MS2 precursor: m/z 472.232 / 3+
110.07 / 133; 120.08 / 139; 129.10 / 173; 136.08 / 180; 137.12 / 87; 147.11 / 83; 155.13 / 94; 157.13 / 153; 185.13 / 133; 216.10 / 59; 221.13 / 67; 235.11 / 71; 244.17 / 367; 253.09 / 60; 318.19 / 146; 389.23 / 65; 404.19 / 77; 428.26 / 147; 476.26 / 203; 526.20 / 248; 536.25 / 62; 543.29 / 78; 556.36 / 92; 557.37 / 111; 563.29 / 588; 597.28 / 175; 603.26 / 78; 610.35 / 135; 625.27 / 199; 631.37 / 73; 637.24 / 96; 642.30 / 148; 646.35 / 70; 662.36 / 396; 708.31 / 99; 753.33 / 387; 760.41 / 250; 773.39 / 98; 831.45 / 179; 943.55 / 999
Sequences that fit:
1) SWHDVQVSSAYK(+8)	0.99
Chemical formula: C57[13C]6H91N15[15N]2O20; Calculated mass: 1413.6768 Da; Backbone bonds with an ion: 8 of 11; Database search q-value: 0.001; Precursor neutral mass: 1413.674 Da
Marked peaks: {"110.07": "imm(H)", "136.08": "imm(Y)", "137.12": "y1-18", "155.13": "y1", "318.19": "y2", "389.23": "y3", "476.26": "y4", "526.20": "b4", "563.29": "y5", "597.28": "a5", "625.27": "b5", "662.36": "y6", "753.33": "b6", "773.39": "y7-17"}

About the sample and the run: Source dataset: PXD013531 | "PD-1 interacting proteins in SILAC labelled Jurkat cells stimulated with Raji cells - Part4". The biological source of the sample is Homo sapiens. The peptides come from proteins digested with trypsin. MS/MS acquired on Orbitrap Fusion Lumos. Charge deconvolution was applied to those fragments whose charge was readable.